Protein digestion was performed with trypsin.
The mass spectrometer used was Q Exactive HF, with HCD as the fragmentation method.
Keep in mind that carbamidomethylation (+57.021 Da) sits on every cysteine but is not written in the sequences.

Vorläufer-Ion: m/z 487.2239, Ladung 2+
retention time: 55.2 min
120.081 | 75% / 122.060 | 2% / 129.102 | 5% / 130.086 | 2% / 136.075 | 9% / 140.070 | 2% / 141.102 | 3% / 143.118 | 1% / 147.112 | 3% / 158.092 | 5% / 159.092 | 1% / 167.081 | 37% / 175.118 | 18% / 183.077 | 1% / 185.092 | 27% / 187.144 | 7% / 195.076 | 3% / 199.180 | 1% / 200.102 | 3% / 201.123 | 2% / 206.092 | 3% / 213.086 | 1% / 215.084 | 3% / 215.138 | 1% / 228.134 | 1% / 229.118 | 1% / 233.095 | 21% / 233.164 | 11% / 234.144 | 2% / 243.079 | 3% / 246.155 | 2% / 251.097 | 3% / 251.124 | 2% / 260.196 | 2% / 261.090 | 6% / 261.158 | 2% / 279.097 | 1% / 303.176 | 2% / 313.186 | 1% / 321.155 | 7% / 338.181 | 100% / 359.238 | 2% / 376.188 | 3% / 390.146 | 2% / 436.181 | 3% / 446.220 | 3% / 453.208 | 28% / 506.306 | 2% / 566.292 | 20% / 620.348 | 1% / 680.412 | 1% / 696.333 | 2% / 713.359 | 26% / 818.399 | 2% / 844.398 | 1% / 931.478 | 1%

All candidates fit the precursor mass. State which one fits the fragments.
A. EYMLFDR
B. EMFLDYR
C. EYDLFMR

Choice B, EMFLDYR.

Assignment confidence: 99%
Interpreted peaks: y1 +R = 175.118, y2 +Y = 338.181, y3 +D = 453.208, y4 +L = 566.292, y5 +F = 713.359, y6 +M = 844.398, b2 +EM = 261.090, y1-17 = 158.092, y2-17 = 321.155, y3-17 = 436.181, y5-17 = 696.333, b2-18 = 243.079, b3-18 = 390.146, a2 = 233.095, internal LD-28 = 201.123, internal LD = 229.118, internal FL-28 = 233.164, internal FL = 261.158, internal DY = 279.097, internal FLD = 376.188, imm F = 120.081, imm Y = 136.075